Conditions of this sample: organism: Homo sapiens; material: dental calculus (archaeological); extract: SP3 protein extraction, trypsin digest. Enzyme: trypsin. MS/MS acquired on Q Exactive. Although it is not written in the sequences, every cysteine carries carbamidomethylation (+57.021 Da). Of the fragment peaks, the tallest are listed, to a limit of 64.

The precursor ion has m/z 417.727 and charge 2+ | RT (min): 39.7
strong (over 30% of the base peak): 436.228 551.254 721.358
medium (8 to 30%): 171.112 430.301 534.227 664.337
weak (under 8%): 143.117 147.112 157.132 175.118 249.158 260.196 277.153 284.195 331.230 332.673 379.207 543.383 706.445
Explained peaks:
- a2, 143.117
- b2, 171.112
- y1, 175.118
- b3, 284.195
- y6++, 332.673
- y3, 379.207
- y4, 436.228
- y5-NH3, 534.227
- y5, 551.254
- y6, 664.337
- y7, 721.358
Interpretation: LGLN[Deamidated]GFGR (50%); or IGIN[Deamidated]GFGR (50%)
Mass alone cannot separate the I and L versions.